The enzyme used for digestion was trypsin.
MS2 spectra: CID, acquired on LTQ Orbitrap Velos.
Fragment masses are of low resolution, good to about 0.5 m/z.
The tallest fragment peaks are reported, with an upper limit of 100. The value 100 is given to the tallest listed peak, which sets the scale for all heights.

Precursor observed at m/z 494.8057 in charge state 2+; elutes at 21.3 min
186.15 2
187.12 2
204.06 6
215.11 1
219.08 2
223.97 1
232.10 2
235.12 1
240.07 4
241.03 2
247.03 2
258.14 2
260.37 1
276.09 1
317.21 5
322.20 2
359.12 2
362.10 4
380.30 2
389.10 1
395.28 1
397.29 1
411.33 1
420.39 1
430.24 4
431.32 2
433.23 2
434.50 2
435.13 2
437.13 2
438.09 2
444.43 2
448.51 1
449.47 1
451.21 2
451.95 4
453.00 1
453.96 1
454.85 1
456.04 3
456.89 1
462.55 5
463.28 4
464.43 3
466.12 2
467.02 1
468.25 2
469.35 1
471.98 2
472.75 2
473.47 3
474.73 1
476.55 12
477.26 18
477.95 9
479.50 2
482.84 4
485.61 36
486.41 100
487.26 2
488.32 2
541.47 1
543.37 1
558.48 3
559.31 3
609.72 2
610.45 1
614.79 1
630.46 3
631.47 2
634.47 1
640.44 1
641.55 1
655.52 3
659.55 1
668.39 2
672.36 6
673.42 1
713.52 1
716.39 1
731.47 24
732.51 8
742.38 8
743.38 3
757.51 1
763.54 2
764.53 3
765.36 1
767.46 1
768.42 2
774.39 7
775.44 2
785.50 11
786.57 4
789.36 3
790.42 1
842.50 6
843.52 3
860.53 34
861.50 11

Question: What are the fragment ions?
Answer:
y_2: 204.06
y_3: 317.21
y_4: 430.24
y_6: 630.46
y_7: 731.47
y_8: 860.53
b_5: 559.31
b_6: 672.36
b_7: 785.50
y_2-NH3: 187.12
b_2-H2O: 240.07
prec-H2O^2+: 485.61
y_4 13C: 431.32
b_6 13C: 673.42
y_7 13C: 732.51
b_7 13C: 786.57
y_8 13C: 861.50

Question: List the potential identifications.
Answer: KETSILIGK, 0.99

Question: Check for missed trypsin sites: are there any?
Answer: n = 1; after K1.